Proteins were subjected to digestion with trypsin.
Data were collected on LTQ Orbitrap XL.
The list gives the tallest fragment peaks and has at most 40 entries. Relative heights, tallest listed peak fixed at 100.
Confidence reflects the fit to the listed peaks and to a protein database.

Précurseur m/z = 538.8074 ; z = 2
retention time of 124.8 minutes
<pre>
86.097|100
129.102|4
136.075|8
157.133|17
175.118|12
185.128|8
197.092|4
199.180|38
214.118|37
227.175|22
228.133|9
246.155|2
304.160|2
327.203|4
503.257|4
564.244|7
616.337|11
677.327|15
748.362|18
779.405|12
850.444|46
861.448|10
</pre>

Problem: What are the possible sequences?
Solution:
1. LLAYLQEAR, very high, 99%

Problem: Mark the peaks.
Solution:
86.097,imm L/I
850.444,y7
199.180,a2
227.175,b2
157.133,int(LA-CO)
779.405,y6
175.118,y1
616.337,y5
185.128,int(LA)
136.075,imm Y
503.257,y4
246.155,y2
Apparently also in the isolation window: VNLALMEER (2+, m/z 537.78): b2 214.118, y2 304.160, b3 327.203, y4 564.244, y5 677.327, y6 748.362, y7 861.448